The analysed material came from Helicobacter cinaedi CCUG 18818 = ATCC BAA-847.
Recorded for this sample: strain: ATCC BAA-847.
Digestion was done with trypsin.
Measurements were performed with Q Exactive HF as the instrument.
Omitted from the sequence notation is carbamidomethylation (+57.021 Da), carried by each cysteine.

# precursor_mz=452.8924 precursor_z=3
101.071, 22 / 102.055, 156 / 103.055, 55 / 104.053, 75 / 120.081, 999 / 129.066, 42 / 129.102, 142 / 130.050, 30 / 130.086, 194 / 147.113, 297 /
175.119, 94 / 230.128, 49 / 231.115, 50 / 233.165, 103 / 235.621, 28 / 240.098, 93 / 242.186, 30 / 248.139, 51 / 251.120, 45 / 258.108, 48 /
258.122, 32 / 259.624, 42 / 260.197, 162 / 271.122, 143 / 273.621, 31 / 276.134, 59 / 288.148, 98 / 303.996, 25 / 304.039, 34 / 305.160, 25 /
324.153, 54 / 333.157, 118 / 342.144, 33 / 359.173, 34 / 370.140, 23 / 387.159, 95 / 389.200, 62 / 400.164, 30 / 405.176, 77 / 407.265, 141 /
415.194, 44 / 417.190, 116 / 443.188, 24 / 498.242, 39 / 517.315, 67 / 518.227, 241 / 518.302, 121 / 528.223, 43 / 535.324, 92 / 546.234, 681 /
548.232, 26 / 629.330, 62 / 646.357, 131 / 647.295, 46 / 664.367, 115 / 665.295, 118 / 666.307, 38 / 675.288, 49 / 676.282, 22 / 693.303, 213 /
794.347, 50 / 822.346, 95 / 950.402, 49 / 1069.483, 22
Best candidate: MREEFEQFIK - 99%
Mods: none | Mass error: +0.7 ppm | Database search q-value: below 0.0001 | Source protein: Aconitate hydratase B (acnB, A0AAI8QH17) | Protein's organism: Helicobacter cinaedi | Order not fixed by the main ion series: M1-R2
Identified fragments: imm. F at 120.08, b4 at 546.23, y1 at 147.11, b5 at 693.30, y1-NH3 at 130.09, y2 at 260.20, imm. E at 102.06, b2-NH3 at 271.12, y1-H2O at 129.10, y3 at 407.27, y5-H2O at 646.36, y4-NH3 at 518.30, b3 at 417.19, y5 at 664.37, b2 at 288.15, b6 at 822.35, int. EQ-H2O at 240.10, y4 at 535.32, int. FEQ at 405.18, imm. M at 104.05, y4-H2O at 517.32, a3 at 389.20, int. QF at 276.13, int. QF-CO at 248.14, a6 at 794.35, b7 at 950.40, b5-H2O at 675.29, int. EQ at 258.11, int. REE at 415.19, b4-H2O at 528.22, b4^2 at 273.62, y2-H2O at 242.19, b3-NH3 at 400.16, imm. Q at 101.07, b5-NH3 at 676.28